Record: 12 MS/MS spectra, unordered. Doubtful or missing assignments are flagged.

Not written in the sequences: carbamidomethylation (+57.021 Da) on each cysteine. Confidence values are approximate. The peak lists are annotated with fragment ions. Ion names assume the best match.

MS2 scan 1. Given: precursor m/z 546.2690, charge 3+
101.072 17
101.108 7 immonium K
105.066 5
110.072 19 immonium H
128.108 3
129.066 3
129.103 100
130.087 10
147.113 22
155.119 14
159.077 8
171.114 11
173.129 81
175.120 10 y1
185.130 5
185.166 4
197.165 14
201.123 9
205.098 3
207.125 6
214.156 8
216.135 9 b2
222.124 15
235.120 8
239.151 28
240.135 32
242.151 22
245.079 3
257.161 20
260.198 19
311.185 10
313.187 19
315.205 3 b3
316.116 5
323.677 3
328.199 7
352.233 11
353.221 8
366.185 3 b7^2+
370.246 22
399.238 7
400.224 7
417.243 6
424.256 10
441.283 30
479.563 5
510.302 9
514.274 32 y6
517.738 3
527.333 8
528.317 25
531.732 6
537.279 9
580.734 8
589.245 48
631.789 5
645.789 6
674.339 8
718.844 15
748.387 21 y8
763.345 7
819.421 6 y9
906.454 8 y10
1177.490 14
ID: SKVDEATSAPHPGGAGR (probable) / TVPGRPEHGGNCDIK (outside chance)
Another sequence also explains some of the peaks.
Share of listed intensity explained: 13%
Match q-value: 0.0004

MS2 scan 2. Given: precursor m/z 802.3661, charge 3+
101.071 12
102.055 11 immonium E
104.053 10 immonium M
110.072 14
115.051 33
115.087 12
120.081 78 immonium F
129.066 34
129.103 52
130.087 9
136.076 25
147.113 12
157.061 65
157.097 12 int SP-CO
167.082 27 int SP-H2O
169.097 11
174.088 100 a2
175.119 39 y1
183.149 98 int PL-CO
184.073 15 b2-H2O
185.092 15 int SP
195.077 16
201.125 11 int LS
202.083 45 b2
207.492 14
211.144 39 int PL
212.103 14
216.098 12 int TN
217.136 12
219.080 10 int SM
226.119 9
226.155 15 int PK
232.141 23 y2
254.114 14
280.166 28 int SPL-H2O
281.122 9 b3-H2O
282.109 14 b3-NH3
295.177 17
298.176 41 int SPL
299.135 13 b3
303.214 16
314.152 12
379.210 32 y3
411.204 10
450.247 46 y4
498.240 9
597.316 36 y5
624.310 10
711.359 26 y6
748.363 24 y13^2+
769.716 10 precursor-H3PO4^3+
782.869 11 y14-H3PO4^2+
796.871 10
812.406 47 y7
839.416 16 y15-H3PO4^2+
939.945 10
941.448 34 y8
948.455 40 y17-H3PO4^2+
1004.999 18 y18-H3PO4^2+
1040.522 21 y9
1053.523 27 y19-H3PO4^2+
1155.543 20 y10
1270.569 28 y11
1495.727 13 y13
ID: NSPLSMLS(ph)PKDDVETNFAFGR (secure)
Share of listed intensity explained: 71%

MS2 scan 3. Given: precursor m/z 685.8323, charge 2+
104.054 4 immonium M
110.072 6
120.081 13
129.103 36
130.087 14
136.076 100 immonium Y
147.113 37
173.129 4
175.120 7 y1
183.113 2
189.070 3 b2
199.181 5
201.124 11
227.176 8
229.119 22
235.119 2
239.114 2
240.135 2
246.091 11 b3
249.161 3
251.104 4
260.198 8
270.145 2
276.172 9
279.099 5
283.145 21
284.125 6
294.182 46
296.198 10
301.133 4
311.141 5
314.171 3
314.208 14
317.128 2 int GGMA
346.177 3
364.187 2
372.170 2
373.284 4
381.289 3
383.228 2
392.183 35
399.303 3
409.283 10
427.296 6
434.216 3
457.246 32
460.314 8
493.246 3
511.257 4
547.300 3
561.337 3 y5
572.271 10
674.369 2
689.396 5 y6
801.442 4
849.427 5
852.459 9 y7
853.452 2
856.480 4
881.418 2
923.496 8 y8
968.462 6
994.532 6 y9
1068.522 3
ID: MGGMAAYQSLVSR (secure)
Share of listed intensity explained: 25%
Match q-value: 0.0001

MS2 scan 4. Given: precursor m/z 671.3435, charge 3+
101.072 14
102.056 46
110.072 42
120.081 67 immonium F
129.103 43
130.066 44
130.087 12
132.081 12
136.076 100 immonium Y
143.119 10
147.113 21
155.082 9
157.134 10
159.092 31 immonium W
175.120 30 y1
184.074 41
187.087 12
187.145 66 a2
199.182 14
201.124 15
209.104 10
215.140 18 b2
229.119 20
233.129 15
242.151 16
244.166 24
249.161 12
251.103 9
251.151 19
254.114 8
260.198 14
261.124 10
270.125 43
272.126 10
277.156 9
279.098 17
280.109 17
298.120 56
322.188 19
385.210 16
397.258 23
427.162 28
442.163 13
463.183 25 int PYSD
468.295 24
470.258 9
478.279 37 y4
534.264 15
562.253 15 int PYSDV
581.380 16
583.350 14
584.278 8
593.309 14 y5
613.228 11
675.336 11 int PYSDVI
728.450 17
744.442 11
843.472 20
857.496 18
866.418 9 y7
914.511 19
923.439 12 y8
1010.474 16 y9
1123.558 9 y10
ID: TIPYSDVILSGSWDGFVR (probable)
Share of listed intensity explained: 33%
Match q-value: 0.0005

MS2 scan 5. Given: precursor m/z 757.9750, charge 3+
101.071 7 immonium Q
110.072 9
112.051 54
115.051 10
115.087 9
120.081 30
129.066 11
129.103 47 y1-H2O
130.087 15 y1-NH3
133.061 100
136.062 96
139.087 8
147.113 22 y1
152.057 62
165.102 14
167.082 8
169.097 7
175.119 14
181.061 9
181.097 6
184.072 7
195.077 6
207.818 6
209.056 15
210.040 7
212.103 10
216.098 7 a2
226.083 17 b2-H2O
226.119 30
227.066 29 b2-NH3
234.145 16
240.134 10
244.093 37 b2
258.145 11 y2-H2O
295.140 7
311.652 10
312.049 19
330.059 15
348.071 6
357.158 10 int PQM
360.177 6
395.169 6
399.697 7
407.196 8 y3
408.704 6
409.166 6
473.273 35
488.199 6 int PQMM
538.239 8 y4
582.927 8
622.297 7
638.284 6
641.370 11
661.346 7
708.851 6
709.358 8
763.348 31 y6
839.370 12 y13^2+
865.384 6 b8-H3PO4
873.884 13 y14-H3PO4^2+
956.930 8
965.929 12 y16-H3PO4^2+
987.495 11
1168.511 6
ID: DQPSS(ph)PRDECEKPQMMEK (probable)
Share of listed intensity explained: 28%

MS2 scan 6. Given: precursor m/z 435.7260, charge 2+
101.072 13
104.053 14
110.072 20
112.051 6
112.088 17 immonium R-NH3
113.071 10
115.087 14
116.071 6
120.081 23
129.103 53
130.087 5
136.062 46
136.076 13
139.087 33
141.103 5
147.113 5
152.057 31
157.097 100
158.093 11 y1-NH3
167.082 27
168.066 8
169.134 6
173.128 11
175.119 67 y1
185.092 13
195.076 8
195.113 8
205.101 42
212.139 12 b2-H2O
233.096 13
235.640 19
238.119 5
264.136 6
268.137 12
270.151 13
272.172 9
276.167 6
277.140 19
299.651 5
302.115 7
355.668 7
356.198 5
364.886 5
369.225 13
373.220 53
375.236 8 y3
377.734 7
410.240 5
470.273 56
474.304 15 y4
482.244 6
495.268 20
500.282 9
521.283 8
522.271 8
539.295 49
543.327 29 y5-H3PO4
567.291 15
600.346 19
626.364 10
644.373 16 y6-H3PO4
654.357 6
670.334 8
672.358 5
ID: KTS(ph)VSIR (favoured) / KT(ph)SVSIR (outside chance)
The peaks do not settle the modification site.

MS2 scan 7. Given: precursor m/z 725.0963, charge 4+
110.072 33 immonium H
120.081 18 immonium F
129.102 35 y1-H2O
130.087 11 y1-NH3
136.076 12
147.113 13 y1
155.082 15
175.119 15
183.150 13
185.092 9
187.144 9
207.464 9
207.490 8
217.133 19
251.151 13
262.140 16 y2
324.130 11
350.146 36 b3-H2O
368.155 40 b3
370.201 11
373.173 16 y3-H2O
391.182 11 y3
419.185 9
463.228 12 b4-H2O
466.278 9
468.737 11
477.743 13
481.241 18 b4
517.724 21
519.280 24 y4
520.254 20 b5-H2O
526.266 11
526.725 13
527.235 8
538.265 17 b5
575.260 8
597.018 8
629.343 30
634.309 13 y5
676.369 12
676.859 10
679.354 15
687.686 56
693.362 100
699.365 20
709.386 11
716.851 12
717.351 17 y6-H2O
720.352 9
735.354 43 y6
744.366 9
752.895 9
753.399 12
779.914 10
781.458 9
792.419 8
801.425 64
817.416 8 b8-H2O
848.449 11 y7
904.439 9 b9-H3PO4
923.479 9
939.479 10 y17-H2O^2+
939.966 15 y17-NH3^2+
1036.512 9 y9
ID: ETHLGPLSS(ph)PFSRSPSTSTITDKEDK (uncertain) / ETHLGPLSSPFSRS(ph)PSTSTITDKEDK (outside chance) / ETHLGPLS(ph)SPFSRSPSTSTITDKEDK (outside chance) / ETHLGPLSSPFS(ph)RSPSTSTITDKEDK (outside chance)
The peaks do not settle the modification site.

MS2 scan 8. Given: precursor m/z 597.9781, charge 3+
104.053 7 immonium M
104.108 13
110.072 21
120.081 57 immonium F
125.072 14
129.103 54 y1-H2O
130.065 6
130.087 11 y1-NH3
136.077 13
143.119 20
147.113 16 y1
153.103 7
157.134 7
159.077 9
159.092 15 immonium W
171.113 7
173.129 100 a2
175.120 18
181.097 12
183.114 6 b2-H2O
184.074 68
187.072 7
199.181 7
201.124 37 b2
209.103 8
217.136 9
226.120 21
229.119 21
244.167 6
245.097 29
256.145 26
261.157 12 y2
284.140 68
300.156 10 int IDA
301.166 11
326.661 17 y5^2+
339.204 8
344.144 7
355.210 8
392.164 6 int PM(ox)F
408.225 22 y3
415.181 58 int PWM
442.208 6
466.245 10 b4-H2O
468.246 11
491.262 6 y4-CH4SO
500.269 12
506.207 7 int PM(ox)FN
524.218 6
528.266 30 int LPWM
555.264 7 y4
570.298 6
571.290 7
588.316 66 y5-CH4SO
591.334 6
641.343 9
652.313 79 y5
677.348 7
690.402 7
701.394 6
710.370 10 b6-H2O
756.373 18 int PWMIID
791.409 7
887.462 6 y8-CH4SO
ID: SLPWMIIDALPM(ox)FNK (probable)
Share of listed intensity explained: 55%
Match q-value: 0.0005

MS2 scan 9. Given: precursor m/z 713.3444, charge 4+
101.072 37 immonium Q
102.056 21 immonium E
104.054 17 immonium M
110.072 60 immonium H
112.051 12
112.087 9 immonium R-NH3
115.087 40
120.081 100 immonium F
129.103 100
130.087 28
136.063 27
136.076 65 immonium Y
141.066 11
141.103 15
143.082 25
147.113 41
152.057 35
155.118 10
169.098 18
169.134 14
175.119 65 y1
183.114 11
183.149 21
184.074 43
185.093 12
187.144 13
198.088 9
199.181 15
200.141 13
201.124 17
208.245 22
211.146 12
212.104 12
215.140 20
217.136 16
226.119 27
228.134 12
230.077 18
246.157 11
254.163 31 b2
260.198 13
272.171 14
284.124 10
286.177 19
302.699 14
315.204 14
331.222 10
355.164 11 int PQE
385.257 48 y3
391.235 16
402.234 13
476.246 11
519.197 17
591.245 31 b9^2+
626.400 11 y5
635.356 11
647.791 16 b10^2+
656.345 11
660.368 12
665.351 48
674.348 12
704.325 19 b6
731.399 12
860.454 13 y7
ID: RPSFTDY(ph)PHIIPQETQSM(ox)QIPLR (favoured)

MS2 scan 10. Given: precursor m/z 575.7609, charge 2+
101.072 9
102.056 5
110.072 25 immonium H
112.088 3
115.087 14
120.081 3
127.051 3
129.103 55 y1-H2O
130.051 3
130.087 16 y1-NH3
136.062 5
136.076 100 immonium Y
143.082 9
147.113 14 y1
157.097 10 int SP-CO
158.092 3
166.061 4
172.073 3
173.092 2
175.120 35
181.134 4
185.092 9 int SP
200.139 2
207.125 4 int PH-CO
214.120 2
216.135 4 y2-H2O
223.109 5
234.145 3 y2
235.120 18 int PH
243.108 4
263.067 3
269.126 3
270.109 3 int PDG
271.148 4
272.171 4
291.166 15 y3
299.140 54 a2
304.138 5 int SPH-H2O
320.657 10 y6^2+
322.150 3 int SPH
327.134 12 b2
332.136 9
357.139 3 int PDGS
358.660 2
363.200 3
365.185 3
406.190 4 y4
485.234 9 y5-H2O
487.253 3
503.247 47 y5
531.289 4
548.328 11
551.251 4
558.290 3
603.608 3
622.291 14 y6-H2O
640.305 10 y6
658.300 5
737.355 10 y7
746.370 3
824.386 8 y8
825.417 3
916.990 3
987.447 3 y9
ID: YYSPHPDGSK (secure)
Share of listed intensity explained: 71%
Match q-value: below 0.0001

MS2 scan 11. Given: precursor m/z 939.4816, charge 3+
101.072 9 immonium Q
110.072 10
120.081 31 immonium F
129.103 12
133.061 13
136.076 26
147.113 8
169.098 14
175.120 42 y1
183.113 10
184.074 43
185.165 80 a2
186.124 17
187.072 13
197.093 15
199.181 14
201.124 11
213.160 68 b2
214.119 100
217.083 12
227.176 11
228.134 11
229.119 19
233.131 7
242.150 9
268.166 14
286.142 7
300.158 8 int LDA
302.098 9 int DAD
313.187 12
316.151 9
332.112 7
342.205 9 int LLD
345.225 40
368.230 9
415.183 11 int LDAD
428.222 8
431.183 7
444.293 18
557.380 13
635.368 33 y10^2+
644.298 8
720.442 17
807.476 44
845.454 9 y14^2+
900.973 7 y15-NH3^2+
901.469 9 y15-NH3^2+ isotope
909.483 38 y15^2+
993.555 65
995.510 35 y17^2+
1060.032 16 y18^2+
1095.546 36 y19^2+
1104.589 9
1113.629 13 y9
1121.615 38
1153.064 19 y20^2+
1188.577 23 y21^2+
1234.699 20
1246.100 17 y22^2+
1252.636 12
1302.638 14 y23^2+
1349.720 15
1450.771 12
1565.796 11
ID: VLLDADAEGDQASFDRPLWVCGLLR (probable)
Share of listed intensity explained: 41%
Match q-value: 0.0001

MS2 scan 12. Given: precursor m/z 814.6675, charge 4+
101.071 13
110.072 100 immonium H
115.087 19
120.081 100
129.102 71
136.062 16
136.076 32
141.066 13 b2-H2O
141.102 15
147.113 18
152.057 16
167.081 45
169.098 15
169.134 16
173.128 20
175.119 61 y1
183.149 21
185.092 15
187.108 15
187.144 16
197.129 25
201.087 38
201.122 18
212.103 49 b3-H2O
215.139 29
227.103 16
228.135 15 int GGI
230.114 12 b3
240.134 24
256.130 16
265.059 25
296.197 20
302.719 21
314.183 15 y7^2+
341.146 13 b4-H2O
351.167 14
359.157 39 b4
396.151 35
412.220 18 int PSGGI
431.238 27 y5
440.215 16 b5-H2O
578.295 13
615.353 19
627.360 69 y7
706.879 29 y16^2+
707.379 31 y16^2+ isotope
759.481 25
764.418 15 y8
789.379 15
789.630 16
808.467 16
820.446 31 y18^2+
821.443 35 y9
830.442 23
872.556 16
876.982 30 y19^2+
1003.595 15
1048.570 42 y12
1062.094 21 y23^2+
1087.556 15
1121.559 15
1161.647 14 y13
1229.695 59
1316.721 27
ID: GTAEVPS(ph)PSGGIGSLLINIGGHLGGIGHPVAGGAR (favoured) / GTAEVPSPS(ph)GGIGSLLINIGGHLGGIGHPVAGGAR (outside chance)
The peaks do not settle the modification site.

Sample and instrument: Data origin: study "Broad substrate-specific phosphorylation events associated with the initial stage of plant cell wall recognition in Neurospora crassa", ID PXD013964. Origin (species): Neurospora crassa. Digestion protease: trypsin. Mass spectrometer: Q Exactive.